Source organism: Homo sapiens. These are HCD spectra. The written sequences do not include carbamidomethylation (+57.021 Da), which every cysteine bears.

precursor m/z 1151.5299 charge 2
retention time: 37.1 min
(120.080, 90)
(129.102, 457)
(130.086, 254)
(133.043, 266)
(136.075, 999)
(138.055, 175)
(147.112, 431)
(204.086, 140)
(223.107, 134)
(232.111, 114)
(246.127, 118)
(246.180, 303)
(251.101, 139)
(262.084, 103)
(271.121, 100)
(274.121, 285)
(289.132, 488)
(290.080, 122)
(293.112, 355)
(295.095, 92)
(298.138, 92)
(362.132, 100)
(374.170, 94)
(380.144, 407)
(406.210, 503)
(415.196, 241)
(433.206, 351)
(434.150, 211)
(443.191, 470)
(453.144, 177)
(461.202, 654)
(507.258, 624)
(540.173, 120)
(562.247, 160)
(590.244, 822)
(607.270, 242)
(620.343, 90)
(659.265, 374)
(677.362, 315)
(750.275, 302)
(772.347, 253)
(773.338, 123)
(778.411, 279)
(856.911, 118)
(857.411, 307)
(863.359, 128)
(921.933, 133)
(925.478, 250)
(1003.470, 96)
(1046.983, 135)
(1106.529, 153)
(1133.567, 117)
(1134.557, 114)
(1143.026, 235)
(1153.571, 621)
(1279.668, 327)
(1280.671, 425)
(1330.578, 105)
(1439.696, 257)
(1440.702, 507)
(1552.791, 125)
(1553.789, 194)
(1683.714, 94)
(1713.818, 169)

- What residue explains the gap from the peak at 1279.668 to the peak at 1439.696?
  Observed 160.028, residue mass 160.031, matched to cysteine (C) with carbamidomethylation.

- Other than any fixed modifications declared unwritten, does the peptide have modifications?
  Modified: yes (cyclisation to pyroglutamate on the N-terminus).

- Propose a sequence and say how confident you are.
    [Gln->pyro-Glu]-QVSYECLCKPEFTGLTCVK [confident]

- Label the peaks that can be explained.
  immonium F = 120.080 | y1-18 = 129.102 | y1-17 = 130.086 | immonium C(cam) = 133.043 | immonium Y = 136.075 | y1 = 147.112 | int. SY-28 = 223.107 | int. CL-28 = 246.127 | y2 = 246.180 | int. SY = 251.101 | int. TC = 262.084 | int. CL = 274.121 | int. CK = 289.132 | int. EC = 290.080 | int. YE = 293.112 | b3 = 298.138 | int. SYE-18 = 362.132 | int. PEF = 374.170 | int. SYE = 380.144 | y3 = 406.210 | a4 = 433.206 | int. CLC = 434.150 | b4-18 = 443.191 | int. YEC = 453.144 | b4 = 461.202 | y4 = 507.258 | int. SYEC = 540.173 | a5 = 562.247 | b5 = 590.244 | y5 = 620.343 | y6 = 677.362 | b6 = 750.275 | y7 = 778.411 | y14^2 = 856.911 | b7 = 863.359 | y8 = 925.478 | y10-18 = 1133.567 | y10-17 = 1134.557 | y11 = 1279.668 | y11+i = 1280.671 | y12 = 1439.696 | y13 = 1552.791 | y13+i = 1553.789

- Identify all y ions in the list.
  y1, y2, y3, y4, y5, y6, y7, y8, y11, y12, y13 and y14.

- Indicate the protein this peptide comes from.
  Protein delta homolog 1 (DLK1, P80370), residues 228 to 246.

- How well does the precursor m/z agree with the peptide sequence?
  Compared with the calculated m/z (1151.5313), the error amounts to -1.2 ppm.